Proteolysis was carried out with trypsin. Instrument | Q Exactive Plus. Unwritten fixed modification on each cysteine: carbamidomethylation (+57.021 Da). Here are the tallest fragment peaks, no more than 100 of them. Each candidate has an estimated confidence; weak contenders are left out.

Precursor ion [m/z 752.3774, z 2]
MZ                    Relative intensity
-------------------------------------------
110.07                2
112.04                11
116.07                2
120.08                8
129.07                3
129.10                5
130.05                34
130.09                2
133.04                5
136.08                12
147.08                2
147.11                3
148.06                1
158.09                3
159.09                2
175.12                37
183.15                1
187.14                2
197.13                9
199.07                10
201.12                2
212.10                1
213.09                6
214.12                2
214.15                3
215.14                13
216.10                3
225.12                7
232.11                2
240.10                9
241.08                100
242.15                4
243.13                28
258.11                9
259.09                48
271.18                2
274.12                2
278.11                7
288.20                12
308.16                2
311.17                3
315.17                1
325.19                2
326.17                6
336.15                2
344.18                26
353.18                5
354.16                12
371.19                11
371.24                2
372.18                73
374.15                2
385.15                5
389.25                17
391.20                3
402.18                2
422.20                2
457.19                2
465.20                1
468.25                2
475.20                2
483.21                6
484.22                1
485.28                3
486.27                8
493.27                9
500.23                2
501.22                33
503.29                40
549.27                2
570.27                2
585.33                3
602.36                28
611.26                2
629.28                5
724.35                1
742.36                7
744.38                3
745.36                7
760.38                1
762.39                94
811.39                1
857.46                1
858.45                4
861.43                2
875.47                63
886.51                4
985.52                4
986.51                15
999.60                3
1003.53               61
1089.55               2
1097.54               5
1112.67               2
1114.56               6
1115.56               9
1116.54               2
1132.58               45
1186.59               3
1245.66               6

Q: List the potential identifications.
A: [Acetyl]-SELEQLCVNTIR, 99%

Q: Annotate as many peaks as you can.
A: [(175.12, "y1"), (288.20, "y2"), (389.25, "y3"), (503.29, "y4"), (602.36, "y5"), (762.39, "y6"), (875.47, "y7"), (1003.53, "y8"), (1132.58, "y9"), (1245.66, "y10"), (130.05, "b1"), (259.09, "b2"), (372.18, "b3"), (501.22, "b4"), (629.28, "b5"), (742.36, "b6"), (158.09, "y1-NH3"), (271.18, "y2-NH3"), (371.24, "y3-H2O"), (485.28, "y4-H2O"), (486.27, "y4-NH3"), (585.33, "y5-NH3"), (744.38, "y6-H2O"), (745.36, "y6-NH3"), (857.46, "y7-H2O"), (858.45, "y7-NH3"), (985.52, "y8-H2O"), (986.51, "y8-NH3"), (493.27, "y8-H2O²⁺"), (1114.56, "y9-H2O"), (1115.56, "y9-NH3"), (241.08, "b2-H2O"), (354.16, "b3-H2O"), (483.21, "b4-H2O"), (611.26, "b5-H2O"), (724.35, "b6-H2O"), (344.18, "a3"), (187.14, "int. TI-CO"), (197.13, "int. TI-H2O"), (214.12, "int. VN"), (214.15, "int. QL-CO"), (215.14, "int. TI"), (216.10, "int. NT"), (225.12, "int. EL-H2O"), (240.10, "int. EQ-H2O"), (242.15, "int. QL"), (243.13, "int. EL"), (258.11, "int. EQ"), (274.12, "int. LC"), (315.17, "int. VNT"), (353.18, "int. LEQ-H2O"), (371.19, "int. LEQ"), (374.15, "int. CVN"), (402.18, "int. QLC"), (475.20, "int. CVNT"), (133.04, "imm C(cam)")]

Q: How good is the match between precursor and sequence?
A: The expected m/z is 752.3772, making the error +0.2 ppm.

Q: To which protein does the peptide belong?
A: Transketolase N-terminal domain-containing protein (PTTT1_LOCUS14461, A0A8J9S3T0), residues 2 to 13.

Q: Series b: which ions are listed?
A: b1, b2, b3, b4, b5 and b6.

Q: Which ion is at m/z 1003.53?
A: Ion y8 is the peak at m/z 1003.53: the last 8 residues (QLCVNTIR), charge 1+.